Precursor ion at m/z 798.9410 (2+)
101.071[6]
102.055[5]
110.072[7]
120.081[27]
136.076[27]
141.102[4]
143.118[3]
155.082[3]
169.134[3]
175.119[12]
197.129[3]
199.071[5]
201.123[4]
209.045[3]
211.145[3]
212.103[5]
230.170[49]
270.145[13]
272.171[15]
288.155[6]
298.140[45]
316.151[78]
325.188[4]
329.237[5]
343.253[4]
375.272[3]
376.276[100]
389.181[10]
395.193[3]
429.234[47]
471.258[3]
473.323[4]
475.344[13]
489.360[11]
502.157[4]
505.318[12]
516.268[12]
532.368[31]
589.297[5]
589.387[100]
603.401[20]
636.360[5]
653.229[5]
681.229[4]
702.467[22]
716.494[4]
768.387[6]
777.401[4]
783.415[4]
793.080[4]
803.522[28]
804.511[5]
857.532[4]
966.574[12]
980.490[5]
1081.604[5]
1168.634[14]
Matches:
#1 [Acetyl]-SSVLSDYTIGGVK[TMT6plex]: near certain
Formula: C68[13C]4H118N15[15N]O24 | Precursor error: +4.1 ppm | Bonds covered: 10 of 12 | Source protein: Fanconi anemia group J protein homolog (Brip1, Q5SXJ3) | Neutral mass: 1595.867 Da | Order not shown by the fragments: S1-V3
Peak assignments: y1+ (376.276), y2+ (475.344), y3+ (532.368), y4+ (589.387), y5+ (702.467), y6+ (803.522), y7+ (966.574), y8+ (1081.604), y9+ (1168.634), b3+ (316.151), b4+ (429.234), b5+ (516.268), b2-H2O+ (199.071), b3-H2O+ (298.140), a1+ (102.055), a3+ (288.155), LS internal (201.123), Y immonium (136.076), cleaved tag (230.170)

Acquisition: Sampled organism(s): Mus musculus. The digesting enzyme was trypsin. Measured on Q Exactive.